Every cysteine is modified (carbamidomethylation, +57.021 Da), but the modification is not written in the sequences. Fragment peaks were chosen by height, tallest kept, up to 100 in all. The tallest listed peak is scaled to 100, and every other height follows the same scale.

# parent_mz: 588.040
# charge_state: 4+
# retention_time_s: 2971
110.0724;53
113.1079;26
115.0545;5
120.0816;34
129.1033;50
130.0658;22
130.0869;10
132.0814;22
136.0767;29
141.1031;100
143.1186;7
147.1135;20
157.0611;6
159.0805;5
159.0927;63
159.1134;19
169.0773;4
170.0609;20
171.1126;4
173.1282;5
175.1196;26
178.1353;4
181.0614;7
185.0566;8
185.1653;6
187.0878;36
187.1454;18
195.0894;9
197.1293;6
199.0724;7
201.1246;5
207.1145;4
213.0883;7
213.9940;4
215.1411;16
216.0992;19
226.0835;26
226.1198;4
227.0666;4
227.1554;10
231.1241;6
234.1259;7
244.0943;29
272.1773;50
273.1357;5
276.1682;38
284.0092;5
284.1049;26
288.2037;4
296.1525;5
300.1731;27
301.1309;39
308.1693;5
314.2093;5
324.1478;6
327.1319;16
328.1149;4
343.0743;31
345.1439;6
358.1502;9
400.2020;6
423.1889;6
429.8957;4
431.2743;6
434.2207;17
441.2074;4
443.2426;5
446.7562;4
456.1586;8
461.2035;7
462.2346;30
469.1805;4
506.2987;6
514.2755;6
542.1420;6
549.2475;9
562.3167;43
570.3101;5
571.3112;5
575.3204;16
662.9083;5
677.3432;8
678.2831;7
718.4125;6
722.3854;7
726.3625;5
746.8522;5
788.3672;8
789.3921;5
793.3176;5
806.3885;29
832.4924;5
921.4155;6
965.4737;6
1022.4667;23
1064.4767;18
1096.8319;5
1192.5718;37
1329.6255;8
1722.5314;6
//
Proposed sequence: IWNETLVYHGITDEDMQRK via the M+1 peak
ID confidence: uncertain
Alternatives: IWN(deam)ETLVYHGITDEDMQRK (outside chance)
Source protein: Rabphilin-3A (RPH3A, Q9Y2J0); Position in protein: 458-476; Organism: Homo sapiens; Measured neutral mass: 2348.131 Da (M+1 peak)
Fragment assignments (top candidate): [(110.0724, "imm(H)"), (129.1033, "y1-H2O"), (130.0869, "y1-NH3"), (136.0767, "imm(Y)"), (147.1135, "y1"), (159.0927, "imm(W)"), (272.1773, "a2"), (300.1731, "b2"), (314.2093, "TLV internal"), (327.1319, "NET-H2O internal"), (345.1439, "NET internal"), (358.1502, "YHG internal"), (400.2020, "VYH internal"), (431.2743, "y3"), (562.3167, "y4"), (677.3432, "y5"), (746.8522, "y12++"), (806.3885, "y6"), (921.4155, "y7"), (1022.4667, "y8"), (1192.5718, "y10"), (1329.6255, "y11")]

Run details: Taxon: Homo sapiens. Tandem mass spectra were obtained by HCD.